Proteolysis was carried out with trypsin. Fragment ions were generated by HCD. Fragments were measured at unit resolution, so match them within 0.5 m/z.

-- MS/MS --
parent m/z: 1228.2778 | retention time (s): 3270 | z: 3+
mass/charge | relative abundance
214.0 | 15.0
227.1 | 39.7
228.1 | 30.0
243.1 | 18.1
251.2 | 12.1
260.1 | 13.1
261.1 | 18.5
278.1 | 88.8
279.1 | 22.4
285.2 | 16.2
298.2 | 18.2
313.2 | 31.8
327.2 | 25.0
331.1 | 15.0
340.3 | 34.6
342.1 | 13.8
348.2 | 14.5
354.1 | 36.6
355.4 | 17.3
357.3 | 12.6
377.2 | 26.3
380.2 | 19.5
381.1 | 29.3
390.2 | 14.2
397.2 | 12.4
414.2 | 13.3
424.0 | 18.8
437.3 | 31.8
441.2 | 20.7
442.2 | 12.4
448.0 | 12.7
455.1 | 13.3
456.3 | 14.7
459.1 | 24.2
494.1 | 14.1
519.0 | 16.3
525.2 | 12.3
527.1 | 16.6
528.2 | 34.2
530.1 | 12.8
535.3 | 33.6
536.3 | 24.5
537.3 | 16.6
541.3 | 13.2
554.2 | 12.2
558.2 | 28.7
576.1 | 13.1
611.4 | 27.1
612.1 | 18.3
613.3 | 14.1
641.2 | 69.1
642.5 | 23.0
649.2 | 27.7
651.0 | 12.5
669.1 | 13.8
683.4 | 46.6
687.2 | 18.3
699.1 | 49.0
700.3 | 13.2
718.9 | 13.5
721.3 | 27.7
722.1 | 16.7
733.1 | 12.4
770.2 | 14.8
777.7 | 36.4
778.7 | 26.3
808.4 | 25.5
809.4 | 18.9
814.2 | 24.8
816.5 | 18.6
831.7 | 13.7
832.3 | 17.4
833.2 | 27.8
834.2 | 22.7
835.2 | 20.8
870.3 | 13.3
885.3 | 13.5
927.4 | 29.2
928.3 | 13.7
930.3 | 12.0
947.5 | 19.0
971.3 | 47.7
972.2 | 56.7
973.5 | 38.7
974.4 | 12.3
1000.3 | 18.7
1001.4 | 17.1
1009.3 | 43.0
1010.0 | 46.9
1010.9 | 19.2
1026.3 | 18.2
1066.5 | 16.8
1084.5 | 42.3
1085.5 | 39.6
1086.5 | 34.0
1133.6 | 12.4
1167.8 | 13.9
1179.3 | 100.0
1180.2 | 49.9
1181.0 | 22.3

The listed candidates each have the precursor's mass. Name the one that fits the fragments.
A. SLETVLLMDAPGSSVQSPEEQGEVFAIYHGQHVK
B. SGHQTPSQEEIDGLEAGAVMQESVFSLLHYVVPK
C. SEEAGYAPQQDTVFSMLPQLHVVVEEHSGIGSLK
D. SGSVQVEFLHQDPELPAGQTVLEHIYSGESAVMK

It's D: SGSVQVEFLHQDPELPAGQTVLEHIYSGESAVMK.

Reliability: 99%
Annotated peaks: 214.0 -> b3-H2O, 261.1 -> y2-NH3, 278.1 -> y2, 331.1 -> b4, 377.2 -> y3, 441.2 -> b5-H2O, 459.1 -> b5, 535.3 -> y5, 558.2 -> b6, 687.2 -> b7, 721.3 -> y7, 722.1 -> y7 13C, 777.7 -> b14²⁺, 808.4 -> y8, 947.5 -> b9, 971.3 -> y9, 1009.3 -> y19²⁺, 1066.5 -> b10-H2O or y10-H2O, 1084.5 -> y10 or b10